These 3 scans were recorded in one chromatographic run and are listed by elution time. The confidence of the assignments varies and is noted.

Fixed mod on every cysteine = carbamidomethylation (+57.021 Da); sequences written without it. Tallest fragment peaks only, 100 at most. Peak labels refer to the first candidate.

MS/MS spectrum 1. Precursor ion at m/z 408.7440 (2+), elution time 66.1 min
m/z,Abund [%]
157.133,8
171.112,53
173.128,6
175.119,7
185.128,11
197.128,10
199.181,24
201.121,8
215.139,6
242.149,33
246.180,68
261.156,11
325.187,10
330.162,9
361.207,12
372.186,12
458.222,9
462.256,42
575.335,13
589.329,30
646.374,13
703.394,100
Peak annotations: none made
What it could be: no reliable match

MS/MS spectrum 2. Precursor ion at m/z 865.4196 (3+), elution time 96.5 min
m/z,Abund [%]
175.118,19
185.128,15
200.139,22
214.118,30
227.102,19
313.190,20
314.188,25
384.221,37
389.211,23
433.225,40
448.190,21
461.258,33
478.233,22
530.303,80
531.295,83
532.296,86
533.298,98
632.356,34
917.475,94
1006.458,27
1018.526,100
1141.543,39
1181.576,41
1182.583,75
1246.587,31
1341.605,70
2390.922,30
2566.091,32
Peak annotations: none made
What it could be: none found

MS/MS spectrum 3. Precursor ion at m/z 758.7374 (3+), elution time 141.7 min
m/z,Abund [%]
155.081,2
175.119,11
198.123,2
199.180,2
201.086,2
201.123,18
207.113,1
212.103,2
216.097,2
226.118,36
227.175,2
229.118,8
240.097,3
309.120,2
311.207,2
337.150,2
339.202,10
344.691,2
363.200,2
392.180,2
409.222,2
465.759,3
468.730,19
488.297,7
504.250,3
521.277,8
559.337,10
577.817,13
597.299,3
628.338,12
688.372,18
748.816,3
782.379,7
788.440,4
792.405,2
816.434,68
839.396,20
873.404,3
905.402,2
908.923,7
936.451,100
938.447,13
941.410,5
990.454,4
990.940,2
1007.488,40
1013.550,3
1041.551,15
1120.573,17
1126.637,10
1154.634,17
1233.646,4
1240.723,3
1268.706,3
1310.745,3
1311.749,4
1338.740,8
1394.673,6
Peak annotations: none made
What it could be: no confident match

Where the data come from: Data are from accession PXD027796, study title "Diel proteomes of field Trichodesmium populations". Hand-picked colonies rinsed in filtered seawater, collected on 0.2 µm filters and flash frozen; SDS protein extraction, tube-gel trypsin digestion; 4 h C18 nanoLC gradient on a Q Exactive HF, MS1 m/z 380-1280, data-dependent acquisition. Experimental condition: organism: Trichodesmium; material: colonies of mixed morphology; setting: open ocean surface, subtropical Atlantic; extract: SDS protein extract, tryptic digest. Enzymatic digestion was performed using trypsin. For these measurements the instrument was Q Exactive HF.